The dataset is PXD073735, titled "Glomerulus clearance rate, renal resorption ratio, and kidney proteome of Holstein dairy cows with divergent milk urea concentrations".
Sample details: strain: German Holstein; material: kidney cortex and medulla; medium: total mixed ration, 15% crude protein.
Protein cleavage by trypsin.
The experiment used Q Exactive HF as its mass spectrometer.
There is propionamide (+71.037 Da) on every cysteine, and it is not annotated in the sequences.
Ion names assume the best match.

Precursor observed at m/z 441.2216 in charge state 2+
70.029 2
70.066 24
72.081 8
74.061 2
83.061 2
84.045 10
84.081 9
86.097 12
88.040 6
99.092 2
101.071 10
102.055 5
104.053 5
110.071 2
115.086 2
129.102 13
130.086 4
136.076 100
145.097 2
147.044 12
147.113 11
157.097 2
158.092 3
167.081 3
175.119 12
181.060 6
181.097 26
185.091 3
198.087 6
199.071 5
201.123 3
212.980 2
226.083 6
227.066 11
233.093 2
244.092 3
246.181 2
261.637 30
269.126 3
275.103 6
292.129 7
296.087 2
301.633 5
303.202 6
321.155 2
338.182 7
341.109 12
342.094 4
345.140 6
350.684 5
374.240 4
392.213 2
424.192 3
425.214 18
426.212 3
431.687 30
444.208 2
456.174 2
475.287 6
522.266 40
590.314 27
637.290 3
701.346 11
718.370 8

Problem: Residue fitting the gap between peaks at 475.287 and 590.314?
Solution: The difference is 115.027, which corresponds to aspartate (D), residue mass 115.027.

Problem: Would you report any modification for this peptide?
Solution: No modifications to list.

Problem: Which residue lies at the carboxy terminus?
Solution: Lysine [K].

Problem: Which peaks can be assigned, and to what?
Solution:
y(1) +K	147.113
y(2) +V	246.181
y(3) +G	303.202
y(4) +A	374.240
y(5) +T	475.287
y(6) +D	590.314
y(7) +Q	718.370
b(2) +YQ	292.129
y(1)-H2O	129.102
y(1)-NH3	130.086
y(7)-NH3	701.346
y(7)-H2O 2+	350.684
b(2)-NH3	275.103
QDT internal	345.140
immonium V	72.081
immonium T	74.061
immonium Q-NH3	84.045
immonium K-NH3	84.081
immonium D	88.040
immonium Q	101.071
immonium Y	136.076

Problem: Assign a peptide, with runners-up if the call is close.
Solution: YQDTAGVK
Est. probability: 0.99

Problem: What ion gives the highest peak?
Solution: m/z 136.076 corresponds to immonium Y, i.e. the immonium ion of tyrosine.

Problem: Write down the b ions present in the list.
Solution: b2.